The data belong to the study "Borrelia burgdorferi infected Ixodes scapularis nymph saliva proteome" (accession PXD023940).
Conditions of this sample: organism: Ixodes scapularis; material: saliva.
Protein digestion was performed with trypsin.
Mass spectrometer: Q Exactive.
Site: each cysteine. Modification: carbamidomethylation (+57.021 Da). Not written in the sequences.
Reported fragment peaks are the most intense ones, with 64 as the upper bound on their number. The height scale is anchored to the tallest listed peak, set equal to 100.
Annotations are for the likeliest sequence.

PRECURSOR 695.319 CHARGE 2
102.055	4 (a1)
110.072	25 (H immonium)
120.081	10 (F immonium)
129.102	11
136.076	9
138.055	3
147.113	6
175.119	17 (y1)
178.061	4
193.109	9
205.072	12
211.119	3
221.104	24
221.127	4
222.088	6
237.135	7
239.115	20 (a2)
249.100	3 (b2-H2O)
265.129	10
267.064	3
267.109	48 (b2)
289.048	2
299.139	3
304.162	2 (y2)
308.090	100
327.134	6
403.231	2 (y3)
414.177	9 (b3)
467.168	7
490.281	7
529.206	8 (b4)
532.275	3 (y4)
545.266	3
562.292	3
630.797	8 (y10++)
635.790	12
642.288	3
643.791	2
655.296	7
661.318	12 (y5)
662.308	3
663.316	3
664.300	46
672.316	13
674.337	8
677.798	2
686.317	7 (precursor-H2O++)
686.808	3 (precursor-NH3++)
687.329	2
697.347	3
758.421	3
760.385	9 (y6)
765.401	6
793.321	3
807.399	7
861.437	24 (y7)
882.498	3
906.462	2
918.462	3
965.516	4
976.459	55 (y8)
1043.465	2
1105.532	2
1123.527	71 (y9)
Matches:
#1 [+27.9949]-THFDTVEEVER (0.80)
#2 T[+27.9949]HFDTVEEVER (0.05)
The site of the modification is ambiguous.
Observed mass: 1388.623 Da